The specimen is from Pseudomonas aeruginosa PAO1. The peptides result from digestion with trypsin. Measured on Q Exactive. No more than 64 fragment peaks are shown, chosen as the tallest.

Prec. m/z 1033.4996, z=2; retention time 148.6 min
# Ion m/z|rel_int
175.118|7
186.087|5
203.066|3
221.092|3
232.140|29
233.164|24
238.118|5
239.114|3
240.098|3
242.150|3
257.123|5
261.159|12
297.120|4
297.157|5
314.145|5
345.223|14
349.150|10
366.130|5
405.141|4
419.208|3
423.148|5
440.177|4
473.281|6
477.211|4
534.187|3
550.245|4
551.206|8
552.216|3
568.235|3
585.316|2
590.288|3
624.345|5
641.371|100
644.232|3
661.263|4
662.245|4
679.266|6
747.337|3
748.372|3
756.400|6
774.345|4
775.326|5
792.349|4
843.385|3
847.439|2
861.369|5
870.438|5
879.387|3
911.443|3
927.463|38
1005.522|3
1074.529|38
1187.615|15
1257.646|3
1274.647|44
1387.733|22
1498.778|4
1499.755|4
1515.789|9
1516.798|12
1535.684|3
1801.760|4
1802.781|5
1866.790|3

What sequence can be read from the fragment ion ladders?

Since the precursor at m/z 1033.4996 has charge 2+, its neutral mass is 2064.985 Da.

Reading the y ions from the C-terminus, with water plus a proton (19.018) as the start:
y1 175.118: +156.100 = R
y2 232.140: +57.022 = G
y3 345.223: +113.083 = L/I
y4 473.281: +128.058 = Q
y6 641.371: +168.090 = tentatively A + P, order unknown
y7 756.400: +115.029 = D
y8 870.438: +114.038 = N
y9 927.463: +57.025 = G
y10 1074.529: +147.066 = F
y11 1187.615: +113.086 = L/I
y12 1274.647: +87.032 = S
y13 1387.733: +113.086 = L/I
y14 1515.789: +128.056 = Q
MH+ minus the last y ion: 550.20 = an open gap

Reading the b ions from the N-terminus, with a proton (1.007) as the start:
b2 203.066: +202.059 = tentatively A + M, or D + S, order unknown
b3 366.130: +163.064 = Y
b4 423.148: +57.018 = G
b5 551.206: +128.058 = Q
b6 679.266: +128.060 = Q
b7 792.349: +113.083 = L/I
b8 879.387: +87.038 = S

So far the sequence reads <gap 202.059>YGQQLSLFGND<gap 168.090>QLGR, with masses in place of the unread parts. Mass does not tell L from I, so L stands for either.

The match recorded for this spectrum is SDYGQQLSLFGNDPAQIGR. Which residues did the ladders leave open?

SD accounts for the 202.059 gap (calc. 202.059).
PA accounts for the 168.090 gap (calc. 168.090).
The whole peptide comes to 2064.986 Da, against 2064.985 measured.

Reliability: 99%
Peak assignments: y1 at 175.118, y2 at 232.140, y3 at 345.223, y4 at 473.281, y6 at 641.371, y7 at 756.400, y8 at 870.438, y9 at 927.463, y10 at 1074.529, y11 at 1187.615, y12 at 1274.647, y13 at 1387.733, y14 at 1515.789, b2 at 203.066, b3 at 366.130, b4 at 423.148, b5 at 551.206, b6 at 679.266, b7 at 792.349, b8 at 879.387, y6-NH3 at 624.345, b4-H2O at 405.141, b5-NH3 at 534.187, b6-H2O at 661.263, b6-NH3 at 662.245, b7-H2O at 774.345, b7-NH3 at 775.326, b8-H2O at 861.369, int GQ at 186.087, int YG at 221.092, int LF-CO at 233.164, int QL at 242.150, int QQ at 257.123, int LF at 261.159, int PAQ at 297.157, int GQQ at 314.145, int YGQ at 349.150, int YGQQ at 477.211, y14 isotope at 1516.798